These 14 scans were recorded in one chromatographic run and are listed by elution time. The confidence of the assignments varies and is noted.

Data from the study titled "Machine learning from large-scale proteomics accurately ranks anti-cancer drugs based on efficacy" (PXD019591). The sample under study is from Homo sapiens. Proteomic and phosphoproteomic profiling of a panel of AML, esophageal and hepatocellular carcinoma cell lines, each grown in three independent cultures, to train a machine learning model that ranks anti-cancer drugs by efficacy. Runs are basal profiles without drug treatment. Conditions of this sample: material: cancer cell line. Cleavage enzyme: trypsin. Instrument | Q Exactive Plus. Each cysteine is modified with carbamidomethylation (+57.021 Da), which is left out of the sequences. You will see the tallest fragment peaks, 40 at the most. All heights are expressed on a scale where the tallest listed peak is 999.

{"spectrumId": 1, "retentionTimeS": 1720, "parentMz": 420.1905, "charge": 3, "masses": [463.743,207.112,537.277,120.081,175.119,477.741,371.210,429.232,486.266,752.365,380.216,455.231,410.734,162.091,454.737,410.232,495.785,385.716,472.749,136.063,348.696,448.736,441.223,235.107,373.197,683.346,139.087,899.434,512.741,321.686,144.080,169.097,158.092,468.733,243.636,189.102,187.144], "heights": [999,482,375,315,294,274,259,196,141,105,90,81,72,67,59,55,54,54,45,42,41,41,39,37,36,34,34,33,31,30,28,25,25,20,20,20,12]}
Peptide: SFS[Phospho]SQRPVDR
Confidence in the match: near certain, 98%
Could also be: -
PTMs: phosphorylation on S3
Intensity explained: 65%
Bond coverage: 6 of 9
Protein: Protein PRRC2C (PRRC2C, Q9Y520)
Observed mass: 1257.550 Da
Ions assigned: 120.081 (Imm-F), 158.092 (y1-NH3+), 175.119 (y1+), 207.112 (a2+), 235.107 (b2+), 243.636 (y4++), 321.686 (y5++), 385.716 (y6++), 429.232 (y7++), 463.743 (y8-H3PO4++), 486.266 (y4+), 537.277 (y9-H3PO4++)

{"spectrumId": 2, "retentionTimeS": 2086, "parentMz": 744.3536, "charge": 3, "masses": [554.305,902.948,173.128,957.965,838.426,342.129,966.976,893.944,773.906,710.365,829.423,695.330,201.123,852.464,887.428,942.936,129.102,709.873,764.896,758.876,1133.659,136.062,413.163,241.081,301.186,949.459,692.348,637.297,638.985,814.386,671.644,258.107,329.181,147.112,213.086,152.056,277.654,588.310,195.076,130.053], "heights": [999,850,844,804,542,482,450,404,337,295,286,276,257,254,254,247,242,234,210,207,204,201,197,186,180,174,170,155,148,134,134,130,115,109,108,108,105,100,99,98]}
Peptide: SLQEEQSRPPTAVSS[Phospho]PGGPAR
Confidence in the match: toss-up, 60%
Could also be: SLQEEQSRPPTAVS[Phospho]SPGGPAR - long shot, 30%
These differ only in where the modification sits.
Protein: Kanadaptin (SLC4A1AP, Q9BWU0)
Observed mass: 2230.039 Da
Ions assigned (first sequence): 173.128 (a2+), 201.123 (b2+), 258.107 (internal QE), 277.654 (y6++), 301.186 (a3+), 329.181 (b3+), 554.305 (y6+), 588.310 (y13-H3PO4++), 637.297 (y13++), 709.873 (y15-H3PO4++), 710.365 (y8-H3PO4+), 758.876 (y15++), 773.906 (y16-H3PO4++), 814.386 (y16-NH3++), 838.426 (y17-H3PO4++), 887.428 (y17++), 902.948 (y18-H3PO4++), 942.936 (y18-H2O++), 966.976 (y19-H3PO4++)

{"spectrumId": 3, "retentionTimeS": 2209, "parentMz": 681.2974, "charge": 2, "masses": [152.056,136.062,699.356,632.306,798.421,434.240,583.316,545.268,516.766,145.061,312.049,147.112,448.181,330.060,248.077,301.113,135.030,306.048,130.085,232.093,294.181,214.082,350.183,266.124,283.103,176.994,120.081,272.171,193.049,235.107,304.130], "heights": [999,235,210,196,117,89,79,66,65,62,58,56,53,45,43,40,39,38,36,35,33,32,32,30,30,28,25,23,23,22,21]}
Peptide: SGSSFVHQAS[Phospho]FK
Confidence in the match: near certain, 99%
Could also be: -
PTMs: phosphorylation on S10
Intensity explained: 38%
Bond coverage: 4 of 11
Protein: E3 SUMO-protein ligase RanBP2 (RANBP2, P49792)
Observed mass: 1360.580 Da
Ions assigned: 120.081 (Imm-F), 130.085 (y1-NH3+), 145.061 (b2+), 147.112 (y1+), 214.082 (b3-H2O+), 232.093 (b3+), 294.181 (y2+), 301.113 (b4-H2O+), 350.183 (y6-H3PO4++), 434.240 (y4-H3PO4+), 448.181 (b5-H2O+), 516.766 (y9-H3PO4++), 632.306 (precursor-H3PO4++), 699.356 (y6-H3PO4+), 798.421 (y7-H3PO4+)

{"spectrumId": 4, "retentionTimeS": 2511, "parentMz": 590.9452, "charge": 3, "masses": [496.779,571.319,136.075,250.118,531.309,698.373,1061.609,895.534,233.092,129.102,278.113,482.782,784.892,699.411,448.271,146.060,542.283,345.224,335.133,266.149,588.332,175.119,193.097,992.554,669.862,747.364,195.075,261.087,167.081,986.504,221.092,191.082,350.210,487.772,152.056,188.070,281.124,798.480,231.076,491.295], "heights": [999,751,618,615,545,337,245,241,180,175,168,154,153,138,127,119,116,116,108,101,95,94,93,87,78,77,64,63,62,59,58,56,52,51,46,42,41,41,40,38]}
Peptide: NYGYNPS[Phospho]PVKPEGLR
Confidence in the match: near certain, 99%
Could also be: -
PTMs: phosphorylation on S7
Intensity explained: 66%
Bond coverage: 8 of 14
Protein: Histone-lysine N-methyltransferase SETDB1 (SETDB1, Q15047)
Observed mass: 1769.814 Da
Ions assigned: 136.075 (Imm-Y), 175.119 (y1+), 193.097 (internal YG-CO), 221.092 (internal YG), 250.118 (a2+), 261.087 (b2-NH3+), 278.113 (b2+), 335.133 (b3+), 345.224 (y3+), 350.210 (y6++), 448.271 (y8++), 482.782 (y9-H3PO4++), 531.309 (y10-H3PO4++), 571.319 (y5+), 588.332 (y11-H3PO4++), 669.862 (y12-H3PO4++), 698.373 (y13-H3PO4++), 699.411 (y6+), 747.364 (y13++), 798.480 (y7+), 895.534 (y8+), 1061.609 (y10-H3PO4+)

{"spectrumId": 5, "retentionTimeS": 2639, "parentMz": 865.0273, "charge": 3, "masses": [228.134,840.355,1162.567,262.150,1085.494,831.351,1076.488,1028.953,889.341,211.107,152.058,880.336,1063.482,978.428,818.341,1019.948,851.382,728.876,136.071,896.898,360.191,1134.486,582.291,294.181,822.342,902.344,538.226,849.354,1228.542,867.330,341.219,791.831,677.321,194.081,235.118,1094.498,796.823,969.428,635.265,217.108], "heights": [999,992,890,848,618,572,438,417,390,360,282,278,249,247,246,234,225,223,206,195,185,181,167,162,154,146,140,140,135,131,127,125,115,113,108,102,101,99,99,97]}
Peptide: VQLTYLPHGCPKTS[Phospho]S[Phospho]EEEDSR
Confidence in the match: long shot, 35%
Could also be: VQLTYLPHGCPKT[Phospho]SS[Phospho]EEEDSR - long shot, 25%; VQLTYLPHGCPKT[Phospho]S[Phospho]SEEEDSR - long shot, 20%
These differ only in where the modification sits.
Observed mass: 2592.060 Da
Ions assigned (first sequence): 211.107 (b2-NH3+), 228.134 (b2+), 262.150 (y2+), 341.219 (b3+), 635.265 (y5+), 677.321 (internal PHGCPK), 889.341 (y15-H3PO4++), 1134.486 (y19-H3PO4++)

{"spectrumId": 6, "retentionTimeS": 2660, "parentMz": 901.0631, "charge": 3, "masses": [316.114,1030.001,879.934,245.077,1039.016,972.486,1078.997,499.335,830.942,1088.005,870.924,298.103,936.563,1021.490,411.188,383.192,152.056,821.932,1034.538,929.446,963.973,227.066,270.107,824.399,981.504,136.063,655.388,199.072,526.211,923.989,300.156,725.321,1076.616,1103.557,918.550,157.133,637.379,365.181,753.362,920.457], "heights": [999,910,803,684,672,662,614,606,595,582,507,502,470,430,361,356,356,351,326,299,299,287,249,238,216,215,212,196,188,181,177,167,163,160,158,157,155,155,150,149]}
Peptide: EDALDDSVSSSSVHAS[Phospho]PLASS[Phospho]PVRK
Confidence in the match: likely, 75%
Could also be: EDALDDSVSSSSVHAS[Phospho]PLAS[Phospho]SPVRK - long shot, 10%
These differ only in where the modification sits.
Observed mass: 2700.167 Da
Ions assigned (first sequence): 227.066 (b2-H2O+), 245.077 (b2+), 298.103 (b3-H2O+), 300.156 (internal DAL), 316.114 (b3+), 411.188 (b4-H2O+), 499.335 (y4+), 526.211 (b5-H2O+), 655.388 (y6-H3PO4+), 753.362 (y6+), 824.399 (y7+), 879.934 (y17-H3PO4++), 920.457 (y8-NH3+), 936.563 (y9-H3PO4+), 1034.538 (y9+), 1088.005 (y21-H3PO4++), 1103.557 (y10-H3PO4+)

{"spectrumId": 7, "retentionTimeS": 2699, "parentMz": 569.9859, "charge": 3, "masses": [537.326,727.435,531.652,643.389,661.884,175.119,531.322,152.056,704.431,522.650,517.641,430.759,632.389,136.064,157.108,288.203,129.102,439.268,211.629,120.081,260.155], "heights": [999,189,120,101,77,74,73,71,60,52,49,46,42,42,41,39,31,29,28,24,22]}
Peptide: RPAPPLTPGRLPS[Phospho]IR
Confidence in the match: very likely, 85%
Could also be: RPAPPLT[Phospho]PGRLPSIR - long shot, 15%
These differ only in where the modification sits.
PTMs: phosphorylation on S13
Intensity explained: 74%
Bond coverage: 5 of 14
Protein: DNA-directed RNA polymerase III subunit RPC4 (POLR3D, P05423)
Observed mass: 1706.936 Da
Ions assigned (first sequence): 157.108 (y1-H2O+), 175.119 (y1+), 211.629 (b4++), 260.155 (b5++), 288.203 (y2+), 439.268 (y8-H3PO4++), 537.326 (precursor-H3PO4+++), 632.389 (b6+), 643.389 (y12-H3PO4++), 661.884 (b13-H3PO4++), 727.435 (y14-H3PO4++)

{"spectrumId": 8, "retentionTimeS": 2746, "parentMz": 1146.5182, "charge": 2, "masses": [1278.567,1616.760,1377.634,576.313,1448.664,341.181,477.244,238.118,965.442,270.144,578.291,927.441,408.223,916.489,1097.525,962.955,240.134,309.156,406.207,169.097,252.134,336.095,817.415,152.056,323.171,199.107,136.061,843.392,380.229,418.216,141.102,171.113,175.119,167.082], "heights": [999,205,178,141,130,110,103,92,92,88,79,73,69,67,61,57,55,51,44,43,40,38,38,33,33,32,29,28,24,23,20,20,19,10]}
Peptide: TPAAPAS[Phospho]PAAVPSEGSGGSTTGWR
Confidence in the match: very likely, 90%
Could also be: -
PTMs: phosphorylation on S7
Intensity explained: 83%
Bond coverage: 10 of 23
Protein: Major centromere autoantigen B (CENPB, P07199)
Observed mass: 2291.022 Da
Ions assigned: 141.102 (internal PA-CO), 169.097 (internal PA), 171.113 (a2+), 175.119 (y1+), 199.107 (b2+), 240.134 (internal PAA), 252.134 (b3-H2O+), 270.144 (b3+), 323.171 (b4-H2O+), 336.095 (internal PAS[Phospho]), 341.181 (b4+), 408.223 (internal PAAPA), 418.216 (y3+), 578.291 (b7-H3PO4+), 817.415 (b10-H3PO4+), 843.392 (y18-H3PO4++), 916.489 (b11-H3PO4+), 927.441 (y20-H3PO4++), 962.955 (y21-H3PO4++), 965.442 (y10+), 1097.525 (precursor-H3PO4++), 1278.567 (y13+), 1377.634 (y14+), 1448.664 (y15+), 1616.760 (y17+)

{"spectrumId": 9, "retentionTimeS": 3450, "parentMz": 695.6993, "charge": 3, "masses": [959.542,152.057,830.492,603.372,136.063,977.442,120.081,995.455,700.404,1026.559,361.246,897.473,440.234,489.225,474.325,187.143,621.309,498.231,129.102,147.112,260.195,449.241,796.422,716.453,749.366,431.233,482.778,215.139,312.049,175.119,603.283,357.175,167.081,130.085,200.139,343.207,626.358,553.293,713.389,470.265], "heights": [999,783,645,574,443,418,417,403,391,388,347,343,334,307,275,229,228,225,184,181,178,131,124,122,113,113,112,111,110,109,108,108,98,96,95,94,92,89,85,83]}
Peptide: VSRLS[Phospho]TSTTIENIEITIK
Confidence in the match: long shot, 35%
Could also be: VSRLSTS[Phospho]TTIENIEITIK - long shot, 30%; VSRLST[Phospho]STTIENIEITIK - long shot, 15%; VSRLSTST[Phospho]TIENIEITIK - long shot, 5%
These differ only in where the modification sits.
Protein: Gamma-adducin (ADD3, Q9UEY8)
Observed mass: 2084.076 Da
Ions assigned (first sequence): 129.102 (y1-H2O+), 130.085 (y1-NH3+), 147.112 (y1+), 187.143 (internal TI-CO), 215.139 (internal TI), 260.195 (y2+), 343.207 (b3+), 357.175 (internal IEN), 361.246 (y3+), 474.325 (y4+), 498.231 (b9-H2O++), 603.372 (y5+), 626.358 (b6-H3PO4+), 713.389 (b7-H3PO4+), 716.453 (y6+), 830.492 (y7+), 959.542 (y8+), 995.455 (b9-H2O+)

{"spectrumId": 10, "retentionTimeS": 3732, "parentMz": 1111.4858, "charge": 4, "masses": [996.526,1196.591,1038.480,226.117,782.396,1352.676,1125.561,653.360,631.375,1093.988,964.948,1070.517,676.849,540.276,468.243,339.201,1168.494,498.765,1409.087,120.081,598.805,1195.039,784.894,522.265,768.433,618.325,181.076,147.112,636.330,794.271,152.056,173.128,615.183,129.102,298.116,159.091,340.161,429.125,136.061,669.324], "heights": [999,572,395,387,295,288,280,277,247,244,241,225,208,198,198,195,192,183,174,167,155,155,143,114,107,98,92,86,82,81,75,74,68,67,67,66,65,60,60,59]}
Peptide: LSNPQIEWQNSTIDS[Phospho]EDGEQFDNM[Oxidation]TDGVAEPMHGSLAGVK
Confidence in the match: long shot, 35%
Could also be: LSNPQIEWQNS[Phospho]TIDSEDGEQFDNM[Oxidation]TDGVAEPMHGSLAGVK - long shot, 30%; LSNPQIEWQNST[Phospho]IDSEDGEQFDNM[Oxidation]TDGVAEPMHGSLAGVK - long shot, 15%; LSNPQIEW[Oxidation]QNSTIDS[Phospho]EDGEQFDNMTDGVAEPMHGSLAGVK - long shot, 5%
These differ only in where the modification sits.
Protein: Activity-dependent neuroprotector homeobox protein (ADNP, Q9H2P0)
Observed mass: 4441.914 Da
Ions assigned (first sequence): 120.081 (Imm-F), 129.102 (y1-H2O+), 147.112 (y1+), 159.091 (Imm-W), 173.128 (a2+), 226.117 (internal PQ), 339.201 (internal PQI), 340.161 (internal NPQ), 468.243 (internal PQIE), 498.765 (y10++), 522.265 (b5-H2O+), 540.276 (b5+), 598.805 (y12++), 631.375 (y7+), 636.330 (b6-NH3+), 653.360 (b6+), 676.849 (y14++), 768.433 (y8+), 782.396 (b7+), 784.894 (y16++), 996.526 (y10+), 1125.561 (y11+), 1196.591 (y12+)

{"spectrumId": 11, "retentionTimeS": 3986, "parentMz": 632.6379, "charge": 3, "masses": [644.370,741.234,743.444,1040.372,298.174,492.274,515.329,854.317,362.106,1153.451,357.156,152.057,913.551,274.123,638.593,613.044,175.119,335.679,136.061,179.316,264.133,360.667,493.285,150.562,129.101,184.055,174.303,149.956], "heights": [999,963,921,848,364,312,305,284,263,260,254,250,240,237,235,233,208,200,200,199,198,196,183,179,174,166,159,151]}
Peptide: RQT[Phospho]CDIEGLVELLNR
Confidence in the match: near certain, 99%
Could also be: -
PTMs: phosphorylation on T3
Intensity explained: 55%
Bond coverage: 8 of 14
Protein: Regulator of G-protein signaling 14 (RGS14, O43566)
Observed mass: 1894.892 Da
Ions assigned: 175.119 (y1+), 515.329 (y4+), 644.370 (y5+), 741.234 (b5+), 743.444 (y6+), 854.317 (b6+), 913.551 (y8+), 1040.372 (b8+), 1153.451 (b9+)

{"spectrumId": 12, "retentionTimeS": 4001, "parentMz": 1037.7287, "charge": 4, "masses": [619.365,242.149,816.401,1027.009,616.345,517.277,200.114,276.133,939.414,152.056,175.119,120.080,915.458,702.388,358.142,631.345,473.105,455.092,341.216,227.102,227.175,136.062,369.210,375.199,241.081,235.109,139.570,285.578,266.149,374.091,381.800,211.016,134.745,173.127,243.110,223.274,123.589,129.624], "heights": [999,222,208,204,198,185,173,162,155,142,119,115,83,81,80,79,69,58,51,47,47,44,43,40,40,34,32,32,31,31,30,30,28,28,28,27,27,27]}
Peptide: LQFQVPEGLCASSPTLTS[Phospho]PMEYPS[Phospho]PVNSLHTPPLHR
Confidence in the match: long shot, 10%
Could also be: LQFQVPEGLCASS[Phospho]PTLTSPMEYPS[Phospho]PVNSLHTPPLHR - long shot, 10%; LQFQVPEGLCASSPTLTS[Phospho]PMEYPSPVNSLHT[Phospho]PPLHR - long shot, 5%; LQFQVPEGLCASSPTLTS[Phospho]PMEYPSPVNS[Phospho]LHTPPLHR - long shot, 5%
These differ only in where the modification sits.
Observed mass: 4146.886 Da
Ions assigned (first sequence): 120.080 (Imm-F), 175.119 (y1+), 227.102 (internal PE), 242.149 (b2+), 276.133 (internal QF), 358.142 (internal PME), 375.199 (internal FQV), 517.277 (b4+), 616.345 (b5+), 619.365 (y5+), 816.401 (y14++)

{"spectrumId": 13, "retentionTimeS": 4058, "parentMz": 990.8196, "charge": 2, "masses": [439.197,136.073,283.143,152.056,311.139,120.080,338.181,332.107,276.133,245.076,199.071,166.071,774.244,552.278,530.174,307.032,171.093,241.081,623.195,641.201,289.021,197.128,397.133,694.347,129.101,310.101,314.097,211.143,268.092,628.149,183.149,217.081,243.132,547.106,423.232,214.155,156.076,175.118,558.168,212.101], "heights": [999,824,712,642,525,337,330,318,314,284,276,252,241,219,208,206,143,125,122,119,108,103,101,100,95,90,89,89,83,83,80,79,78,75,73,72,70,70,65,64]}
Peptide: YFQISQDEDES[Phospho]ES[Phospho]ED
Confidence in the match: toss-up, 60%
Could also be: YFQIS[Phospho]QDEDESES[Phospho]ED - long shot, 25%
These differ only in where the modification sits.
Protein: Ribosomal protein eL22-like (RPL22L1, Q6P5R6)
Observed mass: 1979.625 Da
Ions assigned (first sequence): 120.080 (Imm-F), 136.073 (Imm-Y), 245.076 (y2-H2O+), 276.133 (internal FQ), 283.143 (a2+), 311.139 (b2+), 332.107 (y3-H3PO4+), 439.197 (b3+), 552.278 (b4+), 628.149 (y5-H3PO4+)

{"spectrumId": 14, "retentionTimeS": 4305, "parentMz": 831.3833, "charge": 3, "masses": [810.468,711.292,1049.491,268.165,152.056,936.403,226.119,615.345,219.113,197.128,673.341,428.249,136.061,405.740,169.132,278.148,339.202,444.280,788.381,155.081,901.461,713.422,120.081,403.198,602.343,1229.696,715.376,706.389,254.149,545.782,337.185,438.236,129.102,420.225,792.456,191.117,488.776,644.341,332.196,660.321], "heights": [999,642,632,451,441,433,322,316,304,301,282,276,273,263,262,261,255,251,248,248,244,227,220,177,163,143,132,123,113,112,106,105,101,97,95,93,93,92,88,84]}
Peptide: T[Phospho]PPCCLPQIPGVTT[Phospho]PPTAPLSK
Confidence in the match: toss-up, 50%
Could also be: T[Phospho]PPCCLPQIPGVT[Phospho]TPPTAPLSK - toss-up, 40%
These differ only in where the modification sits.
Protein: Eukaryotic translation initiation factor 4E-binding protein 3 (EIF4EBP3, O60516)
Observed mass: 2491.128 Da
Ions assigned (first sequence): 129.102 (y1-H2O+), 155.081 (internal PG), 226.119 (internal PQ), 254.149 (internal PGV), 268.165 (internal IPG), 278.148 (b3-H3PO4+), 339.202 (internal LPQ), 405.740 (y8++), 444.280 (y4+), 673.341 (y13++), 711.292 (b6-H3PO4+), 713.422 (y7+), 792.456 (y8-H2O+), 810.468 (y8+), 936.403 (b8-H3PO4+), 1049.491 (b9-H3PO4+)